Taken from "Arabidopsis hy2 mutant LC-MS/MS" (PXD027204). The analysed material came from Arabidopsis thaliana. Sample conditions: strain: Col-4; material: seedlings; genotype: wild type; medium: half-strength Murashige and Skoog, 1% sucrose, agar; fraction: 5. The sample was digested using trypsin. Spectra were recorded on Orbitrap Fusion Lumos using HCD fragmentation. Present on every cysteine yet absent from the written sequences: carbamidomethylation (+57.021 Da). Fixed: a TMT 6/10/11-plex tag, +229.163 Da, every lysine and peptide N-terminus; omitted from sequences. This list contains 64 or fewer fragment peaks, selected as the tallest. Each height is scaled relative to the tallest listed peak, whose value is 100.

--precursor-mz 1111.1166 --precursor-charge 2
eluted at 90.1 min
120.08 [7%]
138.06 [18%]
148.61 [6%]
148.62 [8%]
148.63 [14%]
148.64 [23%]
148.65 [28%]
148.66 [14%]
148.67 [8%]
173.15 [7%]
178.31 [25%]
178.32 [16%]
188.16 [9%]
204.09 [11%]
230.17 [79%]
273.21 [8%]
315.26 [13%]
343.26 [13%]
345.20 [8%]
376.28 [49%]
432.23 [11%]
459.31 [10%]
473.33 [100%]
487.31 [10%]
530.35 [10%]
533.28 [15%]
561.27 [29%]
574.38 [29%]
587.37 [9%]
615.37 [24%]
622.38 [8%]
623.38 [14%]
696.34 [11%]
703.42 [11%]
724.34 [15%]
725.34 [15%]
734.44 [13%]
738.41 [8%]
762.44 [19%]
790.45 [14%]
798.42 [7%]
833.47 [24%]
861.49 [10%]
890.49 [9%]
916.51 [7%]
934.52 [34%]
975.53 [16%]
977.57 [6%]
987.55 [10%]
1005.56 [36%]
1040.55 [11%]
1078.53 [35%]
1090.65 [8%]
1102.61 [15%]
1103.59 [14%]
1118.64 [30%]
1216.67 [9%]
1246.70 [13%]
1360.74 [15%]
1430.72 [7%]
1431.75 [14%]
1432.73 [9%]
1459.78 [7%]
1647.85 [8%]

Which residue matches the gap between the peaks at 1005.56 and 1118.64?
That is a gap of 113.08, so it matches leucine or isoleucine (L/I) (residue mass 113.08).

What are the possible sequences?
LGSQFATAIQNASETPK
Posterior probability: 99%
Runners-up: n/a

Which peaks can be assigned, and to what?
473.33 is y(2)+ | 230.17 is cleaved tag | 376.28 is y(1)+ | 1005.56 is b(8)+ | 934.52 is b(7)+ | 1118.64 is b(9)+ | 574.38 is y(3)+ | 615.37 is b(4)+ | 833.47 is b(6)+ | 762.44 is b(5)+ | 975.53 is y(7)+ | 1102.61 is parent-NH3++ | 1360.74 is b(11)+ | 790.45 is y(5)+ | 1103.59 is y(8)+ | 343.26 is b(1)+ | 1246.70 is b(10)+ | 734.44 is a(5)+ | 315.26 is a(1)+ | 703.42 is y(4)+ | 459.31 is a(3)+ | 861.49 is y(6)+ | 487.31 is b(3)+ | 987.55 is b(8)-H2O+ | 1216.67 is y(9)+ | 587.37 is a(4)+ | 1647.85 is b(14)+ | 1090.65 is a(9)+ | 120.08 is F immonium | 916.51 is b(7)-H2O+ | 977.57 is a(8)+

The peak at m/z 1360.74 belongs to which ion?
At m/z 1360.74 the ion is b(11)+, which denotes the first 11 residues (LGSQFATAIQN), charge 1+.

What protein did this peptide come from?
Protein PLASTID TRANSCRIPTIONALLY ACTIVE 16, chloroplastic (PTAC16, Q9STF2), residues 430 to 446; number of other genes with the same peptide: 1.

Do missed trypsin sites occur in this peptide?
There are none.